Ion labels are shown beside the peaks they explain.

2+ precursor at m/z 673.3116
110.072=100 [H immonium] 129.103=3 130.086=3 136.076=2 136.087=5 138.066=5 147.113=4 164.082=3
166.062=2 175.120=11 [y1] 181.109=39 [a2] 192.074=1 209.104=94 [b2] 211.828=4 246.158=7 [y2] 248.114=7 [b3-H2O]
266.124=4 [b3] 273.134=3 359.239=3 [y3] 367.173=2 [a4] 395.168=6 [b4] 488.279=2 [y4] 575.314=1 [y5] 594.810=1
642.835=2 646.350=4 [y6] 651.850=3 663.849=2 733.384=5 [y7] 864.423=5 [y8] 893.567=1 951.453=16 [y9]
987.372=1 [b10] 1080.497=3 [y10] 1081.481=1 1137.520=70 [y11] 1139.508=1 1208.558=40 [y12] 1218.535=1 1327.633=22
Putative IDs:
#1 HAGESMSASEIAR, 99%
Formula: C53H88N18O21S
Error: -0.4 ppm
Explained intensity: 85%
Cleavages seen: 12 of 12
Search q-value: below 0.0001
Observed mass: 1344.609 Da
Order not shown by the fragments: none

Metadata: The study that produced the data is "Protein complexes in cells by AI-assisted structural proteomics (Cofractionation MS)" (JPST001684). Sample organism: Bacillus subtilis subsp. subtilis str. 168. Sample details: strain: 168. The peptides result from digestion with trypsin. Acquired on Q Exactive.